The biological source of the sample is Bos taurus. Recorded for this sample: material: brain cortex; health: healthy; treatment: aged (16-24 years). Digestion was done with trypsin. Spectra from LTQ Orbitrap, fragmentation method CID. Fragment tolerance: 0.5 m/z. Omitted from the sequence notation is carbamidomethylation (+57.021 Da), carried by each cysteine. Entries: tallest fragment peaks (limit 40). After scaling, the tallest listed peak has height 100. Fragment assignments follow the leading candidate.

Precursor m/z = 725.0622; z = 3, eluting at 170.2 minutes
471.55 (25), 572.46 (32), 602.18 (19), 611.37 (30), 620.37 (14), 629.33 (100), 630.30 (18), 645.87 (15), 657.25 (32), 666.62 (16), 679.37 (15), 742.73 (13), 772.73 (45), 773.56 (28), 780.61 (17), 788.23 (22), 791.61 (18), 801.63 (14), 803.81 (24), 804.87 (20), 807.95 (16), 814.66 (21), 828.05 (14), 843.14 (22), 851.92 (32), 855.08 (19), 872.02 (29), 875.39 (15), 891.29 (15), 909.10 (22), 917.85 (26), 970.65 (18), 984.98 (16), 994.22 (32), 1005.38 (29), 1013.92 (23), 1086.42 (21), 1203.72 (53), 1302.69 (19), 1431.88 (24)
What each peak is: {"471.55": "y4", "572.46": "y5", "629.33": "y6", "742.73": "y7", "970.65": "y9", "657.25": "y12^2+", "994.22": "y18^2+", "1203.72": "b11", "1302.69": "b12", "1431.88": "b13", "772.73": "b14^2+", "801.63": "b15^2+", "851.92": "b16^2+", "909.10": "b17^2+", "611.37": "y6-H2O", "843.14": "b16-H2O^2+", "1005.38": "b19-H2O^2+", "630.30": "y6 isotope"}
Match: SVFNGLNQMIVVELGTNPLK
Match probability: 90%
Modified residues: none | Formula: C97H161N25O29S | Calculated monoisotopic mass: 2172.1613 Da | Precursor error: +1.6 ppm | Backbone bonds with an ion: 9 of 19 | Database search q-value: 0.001 | Protein: Decorin (DCN, P21793) | Position in protein: 169-188